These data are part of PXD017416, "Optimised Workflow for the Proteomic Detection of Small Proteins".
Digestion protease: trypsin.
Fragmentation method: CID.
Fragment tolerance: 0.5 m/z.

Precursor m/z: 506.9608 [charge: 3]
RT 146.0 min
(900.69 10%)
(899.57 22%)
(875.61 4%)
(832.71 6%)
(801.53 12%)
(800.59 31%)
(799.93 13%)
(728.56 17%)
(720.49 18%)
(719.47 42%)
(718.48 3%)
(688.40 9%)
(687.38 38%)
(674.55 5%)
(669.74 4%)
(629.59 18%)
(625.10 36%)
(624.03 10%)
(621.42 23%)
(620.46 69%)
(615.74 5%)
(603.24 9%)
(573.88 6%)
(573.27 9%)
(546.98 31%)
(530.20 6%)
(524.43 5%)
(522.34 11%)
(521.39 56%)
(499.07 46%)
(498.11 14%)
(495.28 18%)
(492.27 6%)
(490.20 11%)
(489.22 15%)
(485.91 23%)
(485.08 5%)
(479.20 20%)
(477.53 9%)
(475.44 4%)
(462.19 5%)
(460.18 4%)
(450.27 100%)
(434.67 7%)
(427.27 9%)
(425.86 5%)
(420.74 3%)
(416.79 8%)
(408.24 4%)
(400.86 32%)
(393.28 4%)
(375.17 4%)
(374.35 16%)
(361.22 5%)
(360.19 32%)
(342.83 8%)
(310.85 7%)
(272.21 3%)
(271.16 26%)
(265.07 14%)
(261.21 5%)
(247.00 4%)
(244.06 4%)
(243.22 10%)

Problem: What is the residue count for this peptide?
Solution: 13 residues long.

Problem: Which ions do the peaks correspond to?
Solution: y2 +NK (261.21); y3 +L (374.35); y4 +F (521.39); y5 +V (620.46); y5^2+ (310.85); y6 +V (719.47); y6^2+ (360.19); y7 +I (832.71); y7^2+ (416.79); y9^2+ +PY (546.98); y11^2+ +GV (625.10); y12^2+ +V (674.55); b2 +[Carbamidomethyl]-NV (271.16); b4 +GV (427.27); b5 +P (524.43); b6 +Y (687.38); b7 +I (800.59); b7^2+ (400.86); b8 +V (899.57); b8^2+ (450.27); b10^2+ +VF (573.27); a2 or y2-18 (243.22); y3 iso1 (375.17); y4 iso1 (522.34); y5 iso1 (621.42); b6 iso1 (688.40); y6 iso1 (720.49); b7 iso1 (801.53); b8 iso1 (900.69)

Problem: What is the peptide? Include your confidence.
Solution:
  [Carbamidomethyl]-NVGVPYIVVFLNK (confidence 0.85)
  something unlisted (confidence 0.15)